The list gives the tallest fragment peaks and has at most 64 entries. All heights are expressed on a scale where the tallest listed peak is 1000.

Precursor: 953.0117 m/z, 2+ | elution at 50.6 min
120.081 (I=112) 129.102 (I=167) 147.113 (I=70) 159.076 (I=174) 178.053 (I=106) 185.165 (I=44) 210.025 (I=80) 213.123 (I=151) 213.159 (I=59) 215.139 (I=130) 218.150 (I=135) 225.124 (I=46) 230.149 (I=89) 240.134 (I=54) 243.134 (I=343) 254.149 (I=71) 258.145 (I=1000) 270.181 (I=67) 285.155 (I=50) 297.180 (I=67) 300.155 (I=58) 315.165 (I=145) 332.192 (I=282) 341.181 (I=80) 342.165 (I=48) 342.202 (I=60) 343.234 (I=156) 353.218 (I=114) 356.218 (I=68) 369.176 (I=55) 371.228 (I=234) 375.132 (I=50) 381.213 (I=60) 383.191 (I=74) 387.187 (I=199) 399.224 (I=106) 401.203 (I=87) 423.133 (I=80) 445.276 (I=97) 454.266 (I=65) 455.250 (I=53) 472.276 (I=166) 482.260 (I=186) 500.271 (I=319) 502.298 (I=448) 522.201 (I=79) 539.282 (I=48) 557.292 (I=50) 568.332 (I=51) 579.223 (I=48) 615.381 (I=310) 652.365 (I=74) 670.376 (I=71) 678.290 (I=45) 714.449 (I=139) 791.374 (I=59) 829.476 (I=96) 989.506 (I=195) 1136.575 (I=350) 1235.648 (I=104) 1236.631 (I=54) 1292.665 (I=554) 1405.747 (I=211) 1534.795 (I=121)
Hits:
- TGVIELGVFC[Carbamidomethyl]DVLGLNAK (99%)
Modified residues: carbamidomethylation on C10; Molecular formula: C85H141N21O26S; Calculated monoisotopic mass: 1904.0077 Da; Precursor mass error: +0.6 ppm; Matched intensity: 83%; Bonds covered: 16 of 17; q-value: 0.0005; Source protein: EF-hand domain-containing protein (A0A1I8GCD0); Taxon: Macrostomum lignano; Measured neutral mass: 1904.009 Da; Order not fixed by the main ion series: T1-G2
Peak labels: 120.081: imm F, 129.102: y1-H2O, 147.113: y1, 159.076: b2, 185.165: internal VI-CO, 213.159: internal VI, 215.139: internal IE-CO, 218.150: y2, 225.124: internal IE-H2O, 230.149: a3, 240.134: b3-H2O, 243.134: internal IE, 258.145: b3, 270.181: internal GVI, 285.155: internal GLN, 300.155: internal ELG, 315.165: y3-NH3, 332.192: y3, 342.202: internal VIE, 343.234: a4, 353.218: b4-H2O, 356.218: internal IEL, 371.228: b4, 375.132: internal C[Carbamidomethyl]DV, 399.224: internal GVIE, 423.133: internal FC[Carbamidomethyl]D, 445.276: y4, 472.276: a5, 482.260: b5-H2O, 500.271: b5, 502.298: y5, 522.201: internal VFC[Carbamidomethyl]D, 615.381: y6, 652.365: b7-H2O, 670.376: b7, 714.449: y7, 829.476: y8, 989.506: y9, 1136.575: y10, 1235.648: y11, 1292.665: y12, 1405.747: y13, 1534.795: y14

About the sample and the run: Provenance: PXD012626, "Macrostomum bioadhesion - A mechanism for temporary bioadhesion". The biological source of the sample is Macrostomum lignano. Sample details: strain: DV1; material: adhesive footprints. Enzyme: trypsin. Setup: Q Exactive, HCD.